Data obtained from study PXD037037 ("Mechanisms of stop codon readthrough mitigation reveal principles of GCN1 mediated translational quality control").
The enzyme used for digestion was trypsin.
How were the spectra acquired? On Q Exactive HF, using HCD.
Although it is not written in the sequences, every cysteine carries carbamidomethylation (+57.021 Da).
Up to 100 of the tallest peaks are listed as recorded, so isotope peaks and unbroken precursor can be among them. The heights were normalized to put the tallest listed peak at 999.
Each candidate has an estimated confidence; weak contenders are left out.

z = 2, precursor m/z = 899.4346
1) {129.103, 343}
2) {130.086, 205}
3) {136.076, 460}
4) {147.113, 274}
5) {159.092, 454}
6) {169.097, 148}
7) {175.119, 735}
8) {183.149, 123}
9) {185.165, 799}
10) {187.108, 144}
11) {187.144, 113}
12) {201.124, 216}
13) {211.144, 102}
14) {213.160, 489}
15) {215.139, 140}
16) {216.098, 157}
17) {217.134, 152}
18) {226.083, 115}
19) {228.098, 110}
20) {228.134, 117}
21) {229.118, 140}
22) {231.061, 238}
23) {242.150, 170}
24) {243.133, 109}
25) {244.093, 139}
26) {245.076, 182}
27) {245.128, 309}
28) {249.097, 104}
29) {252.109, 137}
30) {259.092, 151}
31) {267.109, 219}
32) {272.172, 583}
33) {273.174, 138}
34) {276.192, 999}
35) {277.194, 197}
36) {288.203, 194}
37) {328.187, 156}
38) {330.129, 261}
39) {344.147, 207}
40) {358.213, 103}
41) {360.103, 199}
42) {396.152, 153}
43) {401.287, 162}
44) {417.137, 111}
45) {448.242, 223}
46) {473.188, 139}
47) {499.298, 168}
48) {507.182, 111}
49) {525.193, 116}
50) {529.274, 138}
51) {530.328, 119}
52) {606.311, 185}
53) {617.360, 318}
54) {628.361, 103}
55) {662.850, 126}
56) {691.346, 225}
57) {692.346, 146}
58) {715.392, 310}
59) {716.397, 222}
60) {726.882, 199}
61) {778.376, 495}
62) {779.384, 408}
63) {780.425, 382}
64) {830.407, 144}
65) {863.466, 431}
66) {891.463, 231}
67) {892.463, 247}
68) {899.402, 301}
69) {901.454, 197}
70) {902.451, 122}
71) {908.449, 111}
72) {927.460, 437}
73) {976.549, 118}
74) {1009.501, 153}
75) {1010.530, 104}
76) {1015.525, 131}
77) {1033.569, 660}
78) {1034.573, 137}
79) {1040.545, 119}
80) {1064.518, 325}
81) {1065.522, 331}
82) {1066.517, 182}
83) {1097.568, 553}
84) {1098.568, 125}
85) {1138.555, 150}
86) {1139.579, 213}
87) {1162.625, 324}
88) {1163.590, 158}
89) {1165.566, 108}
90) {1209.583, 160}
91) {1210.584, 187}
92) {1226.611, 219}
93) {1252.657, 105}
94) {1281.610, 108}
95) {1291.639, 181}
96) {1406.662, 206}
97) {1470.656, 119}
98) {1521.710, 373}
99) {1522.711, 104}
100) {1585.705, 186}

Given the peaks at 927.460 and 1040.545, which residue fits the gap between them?
They sit 113.085 apart, and that matches leucine or isoleucine (L/I) (residue mass 113.084).

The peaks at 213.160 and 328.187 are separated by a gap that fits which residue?
It works out to 115.027, which fits aspartate (D) (residue mass 115.027).

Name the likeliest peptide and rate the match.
{"VLDDEEGIM(+15.99)YSEIIR": "99%"}

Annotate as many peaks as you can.
175.119,y1
288.203,y2
401.287,y3
530.328,y4
617.360,y5
780.425,y6
927.460,y7
1040.545,y8
1097.568,y9
1226.611,y10
1585.705,y13
213.160,b2
328.187,b3
863.466,y7-CH4SO
976.549,y8-CH4SO
1033.569,y9-CH4SO
1209.583,y10-NH3
1521.710,y13-CH4SO
185.165,a2
344.147,LDD internal
360.103,DDE internal
473.188,LDDE internal
136.076,imm Y
1034.573,y9-CH4SO iso1
1098.568,y9 iso1
1210.584,y10-NH3 iso1
1522.711,y13-CH4SO iso1